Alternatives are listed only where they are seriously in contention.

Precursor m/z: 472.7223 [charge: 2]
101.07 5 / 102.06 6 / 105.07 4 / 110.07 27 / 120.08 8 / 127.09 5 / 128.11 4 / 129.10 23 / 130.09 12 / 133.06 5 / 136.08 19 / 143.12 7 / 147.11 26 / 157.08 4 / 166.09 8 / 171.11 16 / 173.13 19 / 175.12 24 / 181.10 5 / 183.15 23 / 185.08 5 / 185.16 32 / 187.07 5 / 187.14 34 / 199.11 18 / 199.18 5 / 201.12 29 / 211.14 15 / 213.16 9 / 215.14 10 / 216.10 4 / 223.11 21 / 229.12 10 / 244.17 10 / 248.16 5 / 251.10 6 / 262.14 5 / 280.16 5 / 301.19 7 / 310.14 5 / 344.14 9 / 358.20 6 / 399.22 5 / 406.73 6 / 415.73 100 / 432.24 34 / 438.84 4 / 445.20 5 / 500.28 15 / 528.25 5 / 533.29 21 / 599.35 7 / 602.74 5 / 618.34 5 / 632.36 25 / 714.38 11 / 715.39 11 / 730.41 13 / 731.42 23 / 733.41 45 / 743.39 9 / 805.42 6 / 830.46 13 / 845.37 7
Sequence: VTDFGYDK
Probability: 90%
Formula: C43H61N9O15
Calculated monoisotopic mass: 943.4287 Da
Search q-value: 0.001
From protein: non-specific serine/threonine protein kinase (At1g52540, A0A178W473)
Position in protein: 182-189
Precursor neutral mass: 943.430 Da
Assignments:
101.07 5 = ? / 102.06 6 = ? / 105.07 4 = ? / 110.07 27 = ? / 120.08 8 = F immonium / 127.09 5 = ? / 128.11 4 = ? / 129.10 23 = y1-H2O / 130.09 12 = y1-NH3 / 133.06 5 = ? / 136.08 19 = Y immonium / 143.12 7 = ? / 147.11 26 = y1 / 157.08 4 = ? / 166.09 8 = ? / 171.11 16 = ? / 173.13 19 = a2 / 175.12 24 = ? / 181.10 5 = ? / 183.15 23 = ? / 185.08 5 = ? / 185.16 32 = ? / 187.07 5 = ? / 187.14 34 = ? / 199.11 18 = ? / 199.18 5 = ? / 201.12 29 = b2 / 211.14 15 = ? / 213.16 9 = ? / 215.14 10 = ? / 216.10 4 = ? / 223.11 21 = ? / 229.12 10 = ? / 244.17 10 = ? / 248.16 5 = ? / 251.10 6 = ? / 262.14 5 = y2 / 280.16 5 = ? / 301.19 7 = ? / 310.14 5 = ? / 344.14 9 = ? / 358.20 6 = ? / 399.22 5 = ? / 406.73 6 = ? / 415.73 100 = ? / 432.24 34 = ? / 438.84 4 = ? / 445.20 5 = b4-H2O / 500.28 15 = ? / 528.25 5 = ? / 533.29 21 = ? / 599.35 7 = ? / 602.74 5 = ? / 618.34 5 = ? / 632.36 25 = ? / 714.38 11 = ? / 715.39 11 = ? / 730.41 13 = ? / 731.42 23 = ? / 733.41 45 = ? / 743.39 9 = ? / 805.42 6 = ? / 830.46 13 = ? / 845.37 7 = y7
Further peaks fit a co-eluting peptide: LPTVTPSTK, charge 2, m/z 472.28; its peaks: b2 211.14, y2 248.16, y4 432.24, y5 533.29, y6 632.36, y7 733.41, y8 830.46

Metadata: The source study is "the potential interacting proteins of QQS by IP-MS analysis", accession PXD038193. The specimen is from Arabidopsis thaliana. Sample conditions: material: anthers; time: flower stage 12-15; genotype: QQS overexpression (35S:QQS-Flag); extract: anti-FLAG immunoprecipitation. The proteins underwent trypsin digestion. Instrument used: LTQ. Fragmentation used: HCD.